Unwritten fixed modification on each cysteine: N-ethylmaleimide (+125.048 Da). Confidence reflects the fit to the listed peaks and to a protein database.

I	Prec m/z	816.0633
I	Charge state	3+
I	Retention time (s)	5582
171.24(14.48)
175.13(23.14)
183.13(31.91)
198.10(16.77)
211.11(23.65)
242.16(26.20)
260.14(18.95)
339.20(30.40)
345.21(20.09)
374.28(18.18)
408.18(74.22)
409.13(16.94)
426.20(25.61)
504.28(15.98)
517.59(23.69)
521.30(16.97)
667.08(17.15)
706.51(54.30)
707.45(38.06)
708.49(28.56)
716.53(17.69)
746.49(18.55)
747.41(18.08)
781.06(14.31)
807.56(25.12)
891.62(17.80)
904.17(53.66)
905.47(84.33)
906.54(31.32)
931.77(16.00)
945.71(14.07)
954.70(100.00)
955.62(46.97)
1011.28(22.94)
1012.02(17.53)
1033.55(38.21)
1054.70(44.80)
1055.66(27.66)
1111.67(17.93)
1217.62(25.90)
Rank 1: Q[Deamidated]VQSLTCEVDALKGTNESLER, probability 0.35 / QVQ[Deamidated]SLTCEVDALKGTNESLER, probability 0.05 / none of these, probability 0.60
The peaks do not settle the modification site.
Annotated peaks for the first candidate: 905.47 [y8], 1033.55 [y9], 906.54 [y8 isotope], 339.20 [b3-H2O], 1217.62 [y11], 426.20 [b4-H2O], 517.59 [y9++], 211.11 [b2-H2O], 175.13 [y1], 374.28 [y6++], 716.53 [y13++], 667.08 [y12++], 521.30 [y14+++], 504.28 [y4], 781.06 [y14++], 945.71 [y16++]

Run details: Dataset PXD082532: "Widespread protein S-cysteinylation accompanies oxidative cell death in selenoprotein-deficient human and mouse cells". Species listed for the study: Homo sapiens and Mus musculus. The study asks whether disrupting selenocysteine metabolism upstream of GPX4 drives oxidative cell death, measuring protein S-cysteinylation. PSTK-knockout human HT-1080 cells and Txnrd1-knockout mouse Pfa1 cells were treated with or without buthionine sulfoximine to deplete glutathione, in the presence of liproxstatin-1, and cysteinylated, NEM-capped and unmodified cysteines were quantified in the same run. The sample: extract: in-gel tryptic digest. The proteins underwent trypsin digestion. Run on Orbitrap Fusion Lumos, fragmented with HCD. MS2 resolution: low (0.5 m/z tolerance).